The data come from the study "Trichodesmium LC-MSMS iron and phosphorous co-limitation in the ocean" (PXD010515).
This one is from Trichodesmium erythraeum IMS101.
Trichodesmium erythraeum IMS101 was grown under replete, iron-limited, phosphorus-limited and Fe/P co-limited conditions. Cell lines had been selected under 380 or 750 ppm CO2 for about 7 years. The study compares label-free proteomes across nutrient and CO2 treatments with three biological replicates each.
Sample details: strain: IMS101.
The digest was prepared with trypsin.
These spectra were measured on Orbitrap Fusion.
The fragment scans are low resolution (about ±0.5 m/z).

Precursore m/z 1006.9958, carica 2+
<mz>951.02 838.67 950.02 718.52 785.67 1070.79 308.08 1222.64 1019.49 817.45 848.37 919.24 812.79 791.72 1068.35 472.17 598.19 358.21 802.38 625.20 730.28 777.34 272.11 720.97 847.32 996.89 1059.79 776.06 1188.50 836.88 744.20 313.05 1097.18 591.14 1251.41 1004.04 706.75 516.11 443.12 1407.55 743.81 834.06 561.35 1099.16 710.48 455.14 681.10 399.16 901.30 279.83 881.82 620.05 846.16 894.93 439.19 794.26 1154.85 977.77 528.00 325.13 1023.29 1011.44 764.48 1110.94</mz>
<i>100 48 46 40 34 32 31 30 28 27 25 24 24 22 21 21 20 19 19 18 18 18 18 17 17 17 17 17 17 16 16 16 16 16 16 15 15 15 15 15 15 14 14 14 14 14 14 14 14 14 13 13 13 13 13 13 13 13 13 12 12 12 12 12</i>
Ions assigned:
- 358.21: y3 +PNK
- 472.17: y4 +N
- 901.30: y9
- 308.08: b3 +LGH
- 439.19: b4 +M
- 625.20: b5 +W
- 455.14: y4-17
Shortlist: {"LGHMWPYINGVAMANPNK": "90%"}
Modified residues: none | Chemical formula: C91H137N25O23S2 | Precursor mass error: +0.5 ppm | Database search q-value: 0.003 | Protein's organism: Trichodesmium erythraeum